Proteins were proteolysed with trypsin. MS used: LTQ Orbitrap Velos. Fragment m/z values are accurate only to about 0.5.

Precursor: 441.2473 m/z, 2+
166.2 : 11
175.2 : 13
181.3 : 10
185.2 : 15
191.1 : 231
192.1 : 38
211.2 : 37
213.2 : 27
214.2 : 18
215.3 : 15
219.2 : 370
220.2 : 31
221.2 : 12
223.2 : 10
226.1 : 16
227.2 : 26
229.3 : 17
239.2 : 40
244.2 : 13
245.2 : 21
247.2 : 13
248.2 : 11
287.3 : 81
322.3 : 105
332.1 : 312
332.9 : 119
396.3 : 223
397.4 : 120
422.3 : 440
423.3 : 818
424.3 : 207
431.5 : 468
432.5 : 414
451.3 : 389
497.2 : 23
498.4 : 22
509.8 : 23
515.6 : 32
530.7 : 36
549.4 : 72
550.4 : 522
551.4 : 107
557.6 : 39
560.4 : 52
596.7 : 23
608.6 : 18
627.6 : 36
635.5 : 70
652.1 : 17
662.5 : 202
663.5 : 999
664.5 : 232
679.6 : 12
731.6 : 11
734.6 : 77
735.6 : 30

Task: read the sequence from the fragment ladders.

With m/z 441.2473 and charge 2+, the precursor has a neutral mass of 880.480 Da.

The y ions, taken from the C-terminus, build up from water plus a proton (19.018):
y1 175.2: +156.2 = R
y2 322.3: +147.1 = F
y3 451.3: +129.0 = E
y4 550.4: +99.1 = V
y5 663.5: +113.1 = L/I
y6 734.6: +71.1 = A
Delta (MH+ - last y): 146.9 = F

b series, reading in from the N-terminus, initial value a proton (1.007):
b2 219.2: +218.2 = a gap consistent with A + F, or A + M(+15.99), or C + D, or M + S
b4 431.5: +212.3 = a gap consistent with D + P, or L/I + V
b5 560.4: +128.9 = E
The last b ion falls 303.1 short of MH+ minus water, which corresponds to a gap consistent with F + R, or M(+15.99) + R

The matching sequence is FALVEFR, which has a calculated mass of 880.481 Da. Telling L from I takes more than these masses.

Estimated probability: 0.99
Assignments:
y1: 175.2
y2: 322.3
y3: 451.3
y4: 550.4
y5: 663.5
y6: 734.6
b2: 219.2
b4: 431.5
b5: 560.4
a2: 191.1
b3 or y5^2: 332.1
y4 13C: 551.4
y5 13C: 664.5
y6 13C: 735.6